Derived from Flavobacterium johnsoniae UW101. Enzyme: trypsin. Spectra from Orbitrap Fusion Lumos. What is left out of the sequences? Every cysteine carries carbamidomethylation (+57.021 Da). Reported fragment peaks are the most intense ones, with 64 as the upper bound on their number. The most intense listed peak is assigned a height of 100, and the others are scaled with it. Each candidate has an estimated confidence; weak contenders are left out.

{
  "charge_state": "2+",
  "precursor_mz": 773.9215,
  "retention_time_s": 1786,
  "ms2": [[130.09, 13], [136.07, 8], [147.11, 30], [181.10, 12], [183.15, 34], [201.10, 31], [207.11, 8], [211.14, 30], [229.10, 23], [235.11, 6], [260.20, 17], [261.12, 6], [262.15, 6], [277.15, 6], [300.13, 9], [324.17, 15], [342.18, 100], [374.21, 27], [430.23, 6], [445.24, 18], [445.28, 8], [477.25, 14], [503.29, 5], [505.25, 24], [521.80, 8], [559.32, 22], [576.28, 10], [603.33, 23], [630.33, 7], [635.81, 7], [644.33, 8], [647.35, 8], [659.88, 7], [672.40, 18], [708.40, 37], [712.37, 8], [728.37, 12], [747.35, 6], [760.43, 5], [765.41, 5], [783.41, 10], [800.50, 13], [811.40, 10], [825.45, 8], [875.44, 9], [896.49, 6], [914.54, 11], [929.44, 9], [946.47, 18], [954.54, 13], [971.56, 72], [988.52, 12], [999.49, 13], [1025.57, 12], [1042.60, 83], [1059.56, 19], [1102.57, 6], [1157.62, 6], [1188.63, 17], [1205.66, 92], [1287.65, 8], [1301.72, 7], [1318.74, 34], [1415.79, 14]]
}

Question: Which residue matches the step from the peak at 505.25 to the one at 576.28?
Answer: Delta = 71.03; match: alanine (A) (residue mass 71.04).

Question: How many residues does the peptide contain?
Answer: Residue count: 14.

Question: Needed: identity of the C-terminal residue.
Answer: Lysine (K).

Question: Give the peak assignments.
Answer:
147.11,y1
260.20,y2
445.28,y4
559.32,y5
672.40,y6
800.50,y7
914.54,y8
971.56,y9
1042.60,y10
521.80,y10(2+)
1205.66,y11
603.33,y11(2+)
1318.74,y12
659.88,y12(2+)
1415.79,y13
708.40,y13(2+)
229.10,b2
342.18,b3
505.25,b4
576.28,b5
747.35,b7
875.44,b8
988.52,b9
1102.57,b10
1287.65,b12
644.33,b12(2+)
130.09,y1-NH3
954.54,y9-NH3
1025.57,y10-NH3
1188.63,y11-NH3
1301.72,y12-NH3
324.17,b3-H2O
635.81,b12-NH3(2+)
201.10,a2
477.25,a4
765.41,parent-NH3(2+)
183.15,internal-PI-CO
207.11,internal-YA-CO
211.14,internal-PI
235.11,internal-YA
277.15,internal-IY
300.13,internal-NNA
374.21,internal-PIY
445.24,internal-PIYA
136.07,Imm-Y

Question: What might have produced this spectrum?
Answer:
  MPIYAGNKINNAIK [99%]

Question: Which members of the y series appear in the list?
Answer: y1, y2, y4, y5, y6, y7, y8, y9, y10, y11, y12 and y13.

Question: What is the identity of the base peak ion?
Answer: Identity of m/z 342.18: b3 - the first 3 residues (MPI), charge 1+.

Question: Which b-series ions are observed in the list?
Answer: b2, b3, b4, b5, b7, b8, b9, b10 and b12.

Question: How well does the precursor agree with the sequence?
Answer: Computed m/z 773.9241, giving -3.4 ppm error.